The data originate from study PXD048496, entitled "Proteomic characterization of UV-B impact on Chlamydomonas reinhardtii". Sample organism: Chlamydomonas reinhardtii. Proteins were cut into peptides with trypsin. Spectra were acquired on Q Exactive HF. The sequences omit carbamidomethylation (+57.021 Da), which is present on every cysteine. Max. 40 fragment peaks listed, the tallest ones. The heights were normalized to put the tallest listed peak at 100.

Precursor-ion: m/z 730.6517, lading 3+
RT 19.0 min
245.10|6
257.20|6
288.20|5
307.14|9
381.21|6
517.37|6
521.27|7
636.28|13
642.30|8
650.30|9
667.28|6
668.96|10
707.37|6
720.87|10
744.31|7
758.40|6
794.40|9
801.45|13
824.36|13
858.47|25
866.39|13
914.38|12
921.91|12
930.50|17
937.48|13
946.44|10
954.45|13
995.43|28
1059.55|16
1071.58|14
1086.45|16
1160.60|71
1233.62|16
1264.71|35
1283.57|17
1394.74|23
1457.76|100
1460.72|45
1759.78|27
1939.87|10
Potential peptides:
- ADPM(ox)LYEACKEDTETLCK - 90%
Mods: oxidation on M4 | Share of listed intensity explained: 16% | Backbone bonds with an ion: 6 of 17 | Source protein: Golgi apparatus protein 1 (CHLRE_12g512000v5, A0A2K3D2H8) | Organism: Chlamydomonas reinhardtii | Precursor neutral mass: 2188.933 Da | Stretches of unproven order: A1-P3, L5-K10, D12-E14, T15-L16, C17-K18
Annotation:
m/z 307.14: y2
m/z 521.27: y4
m/z 636.28: y15 3+
m/z 866.39: y7
m/z 995.43: y8
m/z 1759.78: y14
m/z 1939.87: y16-CH4SO